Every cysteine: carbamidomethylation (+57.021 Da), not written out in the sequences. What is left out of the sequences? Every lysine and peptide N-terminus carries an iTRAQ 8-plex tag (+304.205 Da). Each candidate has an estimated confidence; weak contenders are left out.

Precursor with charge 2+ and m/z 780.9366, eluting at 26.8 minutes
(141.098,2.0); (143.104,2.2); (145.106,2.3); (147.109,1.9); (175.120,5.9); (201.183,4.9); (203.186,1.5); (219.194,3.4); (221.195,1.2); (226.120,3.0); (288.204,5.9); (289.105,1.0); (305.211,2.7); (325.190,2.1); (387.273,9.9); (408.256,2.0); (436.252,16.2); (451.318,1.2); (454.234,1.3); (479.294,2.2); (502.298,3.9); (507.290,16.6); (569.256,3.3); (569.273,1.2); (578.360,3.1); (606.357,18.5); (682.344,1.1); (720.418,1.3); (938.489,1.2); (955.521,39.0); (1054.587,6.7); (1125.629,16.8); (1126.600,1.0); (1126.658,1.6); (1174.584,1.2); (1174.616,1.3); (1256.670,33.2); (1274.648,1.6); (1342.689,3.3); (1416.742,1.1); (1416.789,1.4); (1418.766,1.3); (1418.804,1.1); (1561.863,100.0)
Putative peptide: MAVPQVEDIVR
Confidence: 98%
Modified residues: only the fixed ones | Molecular formula: C61[13C]7H117N18[15N]O20S | Monoisotopic mass: 1559.8648 Da | Precursor error: -4.0 ppm | Explained intensity: 47% | Bond coverage: 6 of 10 | Precursor neutral mass: 1559.859 Da | Residues the ladder does not order: P4-E7, I9-V10
Ion assignments: 955.521 (y8); 606.357 (b3); 1125.629 (y10); 507.290 (b2); 436.252 (b1); 387.273 (y3); 1054.587 (y9); 175.120 (y1); 502.298 (y4); 569.256 (PQVED internal); 578.360 (a3); 226.120 (PQ internal); 305.211 (cleaved tag); 479.294 (a2); 325.190 (VPQ internal); 408.256 (a1); 1174.616 (b8); 938.489 (y8-NH3); 682.344 (PQVEDI internal)

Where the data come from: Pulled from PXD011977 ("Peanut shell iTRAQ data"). The analysed material came from Arachis hypogaea. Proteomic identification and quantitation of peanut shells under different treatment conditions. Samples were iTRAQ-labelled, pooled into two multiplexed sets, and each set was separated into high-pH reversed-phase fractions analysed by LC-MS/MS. Conditions of this sample: run type: fraction series; material: shell; extract: high-pH reversed-phase peptide fraction; itraq channels: mixed treatment conditions. The peptides result from digestion with trypsin. Note that the instrument was TripleTOF 5600.